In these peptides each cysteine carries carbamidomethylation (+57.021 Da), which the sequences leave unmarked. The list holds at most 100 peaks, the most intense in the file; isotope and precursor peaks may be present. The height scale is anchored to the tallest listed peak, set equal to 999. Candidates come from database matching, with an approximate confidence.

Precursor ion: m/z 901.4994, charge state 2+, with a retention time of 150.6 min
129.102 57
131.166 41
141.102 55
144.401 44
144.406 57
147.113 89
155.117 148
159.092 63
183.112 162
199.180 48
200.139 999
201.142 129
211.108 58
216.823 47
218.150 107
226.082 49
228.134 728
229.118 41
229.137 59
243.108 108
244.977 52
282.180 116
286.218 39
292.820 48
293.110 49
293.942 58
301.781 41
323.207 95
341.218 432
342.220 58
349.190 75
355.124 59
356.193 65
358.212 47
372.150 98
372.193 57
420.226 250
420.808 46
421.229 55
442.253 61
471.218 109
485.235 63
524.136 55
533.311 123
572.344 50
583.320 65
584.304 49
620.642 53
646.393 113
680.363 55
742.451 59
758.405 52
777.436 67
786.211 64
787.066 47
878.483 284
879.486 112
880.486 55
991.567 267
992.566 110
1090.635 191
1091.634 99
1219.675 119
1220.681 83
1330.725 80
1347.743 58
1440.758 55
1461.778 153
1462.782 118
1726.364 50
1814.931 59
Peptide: NLINQEVLTMLLAMAK (confident)
Chemical formula: C79H140N20O23S2; Calculated mass: 1800.9842 Da; Error: +0.0 ppm; Explained intensity: 73%; Bond coverage: 14 of 15; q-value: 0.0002; Source protein: Glucose-6-phosphate isomerase (GPI, A0A671TIT3); Species: Sparus aurata; Residues whose order the peaks leave open: N1-L2
Matched peaks:
129.10: y(1)-H2O
147.11: y(1)
200.14: a(2)
201.14: a(2) iso1
211.11: b(2)-NH3
218.15: y(2)
228.13: b(2)
229.12: int. EV
229.14: b(2) iso1
243.11: int. NQ
323.21: b(3)-H2O
341.22: b(3)
342.22: b(3) iso1
349.19: y(3)
356.19: int. INQ
372.15: int. NQE
420.23: y(4)
421.23: y(4) iso1
471.22: int. NQEV
485.24: int. INQE
533.31: y(5)
583.32: b(5)
646.39: y(6)
777.44: y(7)
878.48: y(8)
879.49: y(8) iso1
880.49: y(8) iso2
991.57: y(9)
992.57: y(9) iso1
1090.64: y(10)
1091.63: y(10) iso1
1219.68: y(11)
1220.68: y(11) iso1
1347.74: y(12)
1461.78: y(13)
1462.78: y(13) iso1

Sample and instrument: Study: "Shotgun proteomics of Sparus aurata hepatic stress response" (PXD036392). Species of origin: Sparus aurata. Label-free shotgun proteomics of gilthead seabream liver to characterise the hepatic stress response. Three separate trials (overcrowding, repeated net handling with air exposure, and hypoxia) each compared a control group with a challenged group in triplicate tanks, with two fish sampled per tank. The digest was prepared with trypsin. Acquisition was done on Q Exactive.